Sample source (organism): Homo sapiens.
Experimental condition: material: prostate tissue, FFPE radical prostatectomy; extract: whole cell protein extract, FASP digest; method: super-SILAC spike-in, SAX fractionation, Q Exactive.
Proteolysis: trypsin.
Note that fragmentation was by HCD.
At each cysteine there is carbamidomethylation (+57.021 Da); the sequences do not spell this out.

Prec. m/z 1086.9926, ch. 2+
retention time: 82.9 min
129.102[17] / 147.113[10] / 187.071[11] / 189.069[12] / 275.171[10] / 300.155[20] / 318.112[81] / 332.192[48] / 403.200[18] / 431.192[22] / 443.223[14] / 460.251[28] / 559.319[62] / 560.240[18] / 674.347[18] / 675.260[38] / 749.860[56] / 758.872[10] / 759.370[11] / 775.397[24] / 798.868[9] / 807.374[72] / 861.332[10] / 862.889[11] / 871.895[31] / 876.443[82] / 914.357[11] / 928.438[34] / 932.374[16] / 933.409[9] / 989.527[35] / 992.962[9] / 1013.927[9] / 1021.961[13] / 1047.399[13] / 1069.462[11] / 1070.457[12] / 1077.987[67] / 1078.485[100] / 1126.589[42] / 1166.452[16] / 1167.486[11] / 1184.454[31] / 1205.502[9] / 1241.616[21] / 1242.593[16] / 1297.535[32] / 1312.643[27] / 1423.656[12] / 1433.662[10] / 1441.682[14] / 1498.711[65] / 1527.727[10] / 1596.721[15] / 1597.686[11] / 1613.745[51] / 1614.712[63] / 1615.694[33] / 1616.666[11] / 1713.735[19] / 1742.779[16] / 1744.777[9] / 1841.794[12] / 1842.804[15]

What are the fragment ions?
{"y1-H2O": 129.102, "y1": 147.113, "internal GE": 187.071, "b2": 189.069, "y2": 275.171, "internal GEI": 300.155, "b3": 318.112, "y3": 332.192, "a4": 403.200, "b4": 431.192, "y4-NH3": 443.223, "y4": 460.251, "y5": 559.319, "b5": 560.240, "y6": 674.347, "b6": 675.260, "y14²⁺": 749.860, "y7": 775.397, "y15-NH3²⁺": 798.868, "y15²⁺": 807.374, "b8": 861.332, "y16-H2O²⁺": 862.889, "y16²⁺": 871.895, "y8": 876.443, "b9-H2O": 914.357, "y17²⁺": 928.438, "b9": 932.374, "y9": 989.527, "y18²⁺": 992.962, "b19²⁺": 1013.927, "b10": 1047.399, "p-H2O²⁺": 1077.987, "p-NH3²⁺": 1078.485, "y10": 1126.589, "b11-H2O": 1166.452, "b11": 1184.454, "y11": 1241.616, "b12": 1297.535, "y12": 1312.643, "y13": 1441.682, "y14": 1498.711, "y15-NH3": 1596.721, "y15": 1613.745, "b16": 1713.735, "y16": 1742.779, "b17": 1841.794, "b17 isotope": 1842.804}

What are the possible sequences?
MGEIEDGEADHITTDVQGQK (99%)